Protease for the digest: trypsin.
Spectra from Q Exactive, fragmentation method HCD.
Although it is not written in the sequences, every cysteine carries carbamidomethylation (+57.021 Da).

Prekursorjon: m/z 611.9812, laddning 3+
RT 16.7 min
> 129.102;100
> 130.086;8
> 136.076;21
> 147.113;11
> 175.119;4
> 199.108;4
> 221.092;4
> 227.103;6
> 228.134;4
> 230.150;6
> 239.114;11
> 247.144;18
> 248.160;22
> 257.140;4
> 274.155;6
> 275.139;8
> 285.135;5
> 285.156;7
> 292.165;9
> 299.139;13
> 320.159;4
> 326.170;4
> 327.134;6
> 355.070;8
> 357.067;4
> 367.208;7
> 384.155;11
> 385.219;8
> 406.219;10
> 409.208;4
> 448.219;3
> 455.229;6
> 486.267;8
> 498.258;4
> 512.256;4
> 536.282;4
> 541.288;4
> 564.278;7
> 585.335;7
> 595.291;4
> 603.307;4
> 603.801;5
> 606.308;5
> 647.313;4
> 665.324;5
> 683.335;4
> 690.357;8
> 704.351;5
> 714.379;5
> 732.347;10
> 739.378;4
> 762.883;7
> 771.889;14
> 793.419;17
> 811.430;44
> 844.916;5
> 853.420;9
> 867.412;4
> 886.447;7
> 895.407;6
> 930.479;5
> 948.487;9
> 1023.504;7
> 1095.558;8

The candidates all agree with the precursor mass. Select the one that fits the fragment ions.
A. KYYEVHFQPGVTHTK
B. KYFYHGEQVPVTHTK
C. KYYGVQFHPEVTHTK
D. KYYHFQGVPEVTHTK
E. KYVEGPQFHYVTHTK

Chosen: C (KYYGVQFHPEVTHTK). Ion matches (b and y): 11 for A, 9 for B, 19 for C, 17 for D and 8 for E.

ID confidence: near certain, 99%
Assigned peaks: 129.102 y1-H2O | 130.086 y1-NH3 | 136.076 Y immonium | 147.113 y1 | 199.108 internal-PE-CO | 221.092 internal-YG | 227.103 internal-PE | 228.134 internal-VQ | 230.150 y2-H2O | 239.114 internal-TH | 248.160 y2 | 257.140 internal-FH-CO | 274.155 b2-H2O | 275.139 b2-NH3 | 285.135 internal-FH | 285.156 internal-GVQ | 292.165 b2 | 299.139 internal-YY-CO | 320.159 internal-YGV | 326.170 internal-PEV | 327.134 internal-YY | 367.208 y3-H2O | 384.155 internal-YYG | 385.219 y3 | 406.219 y7++ | 448.219 internal-YGVQ | 455.229 b3 | 486.267 y4 | 512.256 b4 | 564.278 internal-PEVTH | 585.335 y5 | 603.307 y10-H2O++ | 603.801 y10-NH3++ | 606.308 precursor-NH3+++ | 665.324 internal-PEVTHT | 690.357 y12++ | 714.379 y6 | 739.378 b6 | 762.883 y13-H2O++ | 771.889 y13++ | 793.419 y7-H2O | 811.430 y7 | 853.420 y14++ | 886.447 b7 | 930.479 y8-H2O | 948.487 y8 | 1023.504 b8 | 1095.558 y9